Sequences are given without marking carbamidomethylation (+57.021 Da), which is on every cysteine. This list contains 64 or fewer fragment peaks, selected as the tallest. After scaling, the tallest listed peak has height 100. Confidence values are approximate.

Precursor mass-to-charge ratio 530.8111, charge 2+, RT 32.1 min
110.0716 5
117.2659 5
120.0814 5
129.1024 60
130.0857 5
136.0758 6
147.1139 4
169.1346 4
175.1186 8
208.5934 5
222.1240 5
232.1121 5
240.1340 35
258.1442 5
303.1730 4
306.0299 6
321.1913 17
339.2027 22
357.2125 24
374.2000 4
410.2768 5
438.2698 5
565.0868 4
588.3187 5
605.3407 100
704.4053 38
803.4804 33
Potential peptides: {"EKVVPLYGR": "almost certain, 98%"}
Precursor mass error: -0.0 ppm | Matched intensity: 67% | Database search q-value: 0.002 | Source protein: E3 ubiquitin-protein ligase RNF5 (RNF5, Q99942) | Position in protein: 74-82 | Precursor neutral mass: 1059.608 Da | Residues whose order the peaks leave open: E1-K2, P5-G8
Annotated peaks:
110.0716 5 ?
117.2659 5 ?
120.0814 5 ?
129.1024 60 ?
130.0857 5 ?
136.0758 6 Y immonium
147.1139 4 ?
169.1346 4 ?
175.1186 8 y1
208.5934 5 ?
222.1240 5 ?
232.1121 5 ?
240.1340 35 b2-H2O
258.1442 5 b2
303.1730 4 y5^2+
306.0299 6 ?
321.1913 17 ?
339.2027 22 b3-H2O
357.2125 24 b3
374.2000 4 ?
410.2768 5 ?
438.2698 5 b4-H2O
565.0868 4 ?
588.3187 5 y5-NH3
605.3407 100 y5
704.4053 38 y6
803.4804 33 y7

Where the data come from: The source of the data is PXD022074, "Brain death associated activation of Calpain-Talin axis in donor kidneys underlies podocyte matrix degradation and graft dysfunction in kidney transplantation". Sample: Homo sapiens. Sample details: run type: fraction series; material: kidney cortex biopsy, pooled; fraction: gel slice 21. Peptides were generated by digestion with trypsin. Data acquired on Q Exactive HF.